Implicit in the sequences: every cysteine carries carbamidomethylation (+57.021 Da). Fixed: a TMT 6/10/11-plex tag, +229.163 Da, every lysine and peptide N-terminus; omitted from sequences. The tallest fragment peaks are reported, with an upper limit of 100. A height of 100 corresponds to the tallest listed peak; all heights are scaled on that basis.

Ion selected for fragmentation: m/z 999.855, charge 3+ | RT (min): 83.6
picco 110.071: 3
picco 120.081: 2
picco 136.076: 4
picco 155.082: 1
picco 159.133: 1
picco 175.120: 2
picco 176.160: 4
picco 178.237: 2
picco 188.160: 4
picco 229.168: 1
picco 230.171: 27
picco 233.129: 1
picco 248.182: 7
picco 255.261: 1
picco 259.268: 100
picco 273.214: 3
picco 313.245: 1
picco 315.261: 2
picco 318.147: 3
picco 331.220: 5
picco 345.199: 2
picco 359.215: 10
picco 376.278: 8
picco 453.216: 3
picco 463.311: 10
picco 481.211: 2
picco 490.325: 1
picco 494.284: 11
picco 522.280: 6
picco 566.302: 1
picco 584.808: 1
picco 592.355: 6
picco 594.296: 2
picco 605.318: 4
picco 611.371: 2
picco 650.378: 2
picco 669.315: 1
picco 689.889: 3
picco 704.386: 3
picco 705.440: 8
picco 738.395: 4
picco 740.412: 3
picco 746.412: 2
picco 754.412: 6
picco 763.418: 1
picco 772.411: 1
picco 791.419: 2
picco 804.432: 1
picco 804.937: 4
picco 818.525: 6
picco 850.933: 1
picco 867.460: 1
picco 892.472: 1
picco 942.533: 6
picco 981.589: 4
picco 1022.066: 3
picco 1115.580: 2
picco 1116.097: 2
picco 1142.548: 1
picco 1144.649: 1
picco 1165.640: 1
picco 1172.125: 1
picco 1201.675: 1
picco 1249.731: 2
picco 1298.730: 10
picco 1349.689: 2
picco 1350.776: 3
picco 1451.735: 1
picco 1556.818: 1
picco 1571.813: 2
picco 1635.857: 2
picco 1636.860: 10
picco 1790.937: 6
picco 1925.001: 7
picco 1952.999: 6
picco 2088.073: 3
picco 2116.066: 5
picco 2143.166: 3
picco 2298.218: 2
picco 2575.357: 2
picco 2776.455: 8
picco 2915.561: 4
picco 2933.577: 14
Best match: EYM(ox)VSTKEEQPGYYLLESK
How sure: 0.90
Could also be: nothing close
Mods: oxidation on M3 | Explained intensity: 36% | Bond coverage: 14 of 18 | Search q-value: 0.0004 | From protein: Lipoprotein YvcA (P5658_07340, A0AC61Z5D4) | Location: 60-78 | Precursor neutral mass: 2996.543 Da
Ions assigned:
* 376.278 = y(1)
* 463.311 = y(2)
* 592.355 = y(3)
* 705.440 = y(4)
* 818.525 = y(5)
* 981.589 = y(6)
* 1144.649 = y(7)
* 1201.675 = y(8)
* 1298.730 = y(9)
* 2143.166 = y(14)
* 359.215 = b(1)
* 522.280 = b(2)
* 669.315 = b(3)
* 1571.813 = b(9)
* 605.318 = b(3)-CH4SO
* 704.386 = b(4)-CH4SO
* 791.419 = b(5)-CH4SO
* 892.472 = b(6)-CH4SO
* 1249.731 = b(7)-CH4SO
* 2116.066 = b(14)-CH4SO
* 331.220 = a(1)
* 494.284 = a(2)
* 318.147 = PGY internal
* 481.211 = PGYY internal
* 594.296 = PGYYL internal
* 136.076 = Y immonium
* 230.171 = whole tag

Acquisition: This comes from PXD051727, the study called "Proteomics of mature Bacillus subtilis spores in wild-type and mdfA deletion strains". Species sampled: Bacillus subtilis PY79. The sample: strain: PY79; material: mature spores; extract: high pH reversed-phase peptide fraction; fraction: 3. Enzyme used for proteolysis: trypsin. Mass spectrometer: Orbitrap Fusion.